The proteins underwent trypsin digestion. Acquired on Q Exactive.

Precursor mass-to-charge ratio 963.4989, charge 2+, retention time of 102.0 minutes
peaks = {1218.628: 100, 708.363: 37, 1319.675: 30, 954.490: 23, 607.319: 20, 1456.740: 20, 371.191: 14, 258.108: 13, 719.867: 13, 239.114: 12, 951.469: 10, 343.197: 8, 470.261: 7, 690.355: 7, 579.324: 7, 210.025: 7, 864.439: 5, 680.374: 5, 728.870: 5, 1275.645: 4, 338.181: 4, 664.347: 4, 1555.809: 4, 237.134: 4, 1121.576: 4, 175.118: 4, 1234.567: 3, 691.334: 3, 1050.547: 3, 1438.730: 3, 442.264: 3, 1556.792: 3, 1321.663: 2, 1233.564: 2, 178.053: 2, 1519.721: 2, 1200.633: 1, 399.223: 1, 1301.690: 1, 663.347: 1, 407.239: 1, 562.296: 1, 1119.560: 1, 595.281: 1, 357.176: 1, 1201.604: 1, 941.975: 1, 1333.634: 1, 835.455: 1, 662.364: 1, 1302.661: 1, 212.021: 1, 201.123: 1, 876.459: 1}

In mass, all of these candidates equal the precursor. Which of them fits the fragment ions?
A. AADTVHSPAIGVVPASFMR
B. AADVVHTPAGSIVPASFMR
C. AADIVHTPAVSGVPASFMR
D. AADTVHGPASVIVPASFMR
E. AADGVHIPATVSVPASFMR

Answer: C
The counts of b and y ions that match are 7 for A, 7 for B, 15 for C, 7 for D and 7 for E.

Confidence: 99%
Peak identities:
ion	m/z
b7	708.363
y13	1319.675
prec-H2O(2+)	954.490
b6	607.319
y14	1456.740
b4	371.191
b3	258.108
y14-H2O(2+)	719.867
int HT	239.114
y9	951.469
a4	343.197
b5	470.261
b7-H2O	690.355
a6	579.324
y8	864.439
a7	680.374
y14(2+)	728.870
int VHT	338.181
y15	1555.809
int VH	237.134
y11	1121.576
y1	175.118
y10	1050.547
y14-H2O	1438.730
a5	442.264
b13-H2O	1200.633
int ADIV	399.223
y12-NH3	1201.604
y13-NH3	1302.661
b9	876.459